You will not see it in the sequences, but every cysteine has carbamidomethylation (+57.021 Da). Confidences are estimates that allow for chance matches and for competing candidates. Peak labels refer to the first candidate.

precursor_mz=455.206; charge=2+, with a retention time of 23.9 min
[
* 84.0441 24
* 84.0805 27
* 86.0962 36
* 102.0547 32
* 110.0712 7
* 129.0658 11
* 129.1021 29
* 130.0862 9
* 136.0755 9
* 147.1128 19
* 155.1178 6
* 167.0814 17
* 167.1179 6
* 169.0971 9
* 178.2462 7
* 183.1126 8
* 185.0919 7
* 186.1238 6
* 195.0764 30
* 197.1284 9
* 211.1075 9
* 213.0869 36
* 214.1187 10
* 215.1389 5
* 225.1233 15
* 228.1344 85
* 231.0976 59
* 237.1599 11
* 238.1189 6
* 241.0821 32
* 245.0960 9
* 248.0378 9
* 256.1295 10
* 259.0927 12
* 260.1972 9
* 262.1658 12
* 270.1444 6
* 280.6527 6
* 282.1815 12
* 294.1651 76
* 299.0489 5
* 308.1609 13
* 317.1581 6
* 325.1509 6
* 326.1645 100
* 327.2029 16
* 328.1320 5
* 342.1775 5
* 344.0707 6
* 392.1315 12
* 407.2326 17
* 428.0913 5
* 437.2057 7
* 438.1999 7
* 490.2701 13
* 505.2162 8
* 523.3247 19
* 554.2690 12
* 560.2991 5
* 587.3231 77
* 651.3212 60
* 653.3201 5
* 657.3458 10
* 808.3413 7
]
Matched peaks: {"147.1128": "y1", "260.1972": "y2", "407.2326": "y3", "554.2690": "y4", "651.3212": "y5", "326.1645": "y5 2+", "259.0927": "b2", "129.1021": "y1-H2O", "130.0862": "y1-NH3", "490.2701": "y4-CH4SO", "587.3231": "y5-CH4SO", "294.1651": "y5-CH4SO 2+", "241.0821": "b2-H2O", "102.0547": "a1", "231.0976": "a2", "392.1315": "internal PM(ox)M(ox)", "505.2162": "internal PM(ox)M(ox)L", "84.0441": "immonium E-H2O", "84.0805": "immonium K-NH3", "86.0962": "immonium L/I"}
Potential peptides:
* EEPM(ox)M(ox)LK (confidence 0.99)
Modifications: oxidation on M4 and oxidation on M5
Formula: C37H64N8O14S2
Explained intensity: 57%
Backbone bonds with an ion: 5 of 6
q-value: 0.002
Residues the ladder does not order: none

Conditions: Material from Prevotella intermedia ATCC 25611 = DSM 20706 was analysed. The sample: strain: ATCC 25611. Proteins were subjected to digestion with trypsin. Source instrument: Orbitrap Fusion Lumos.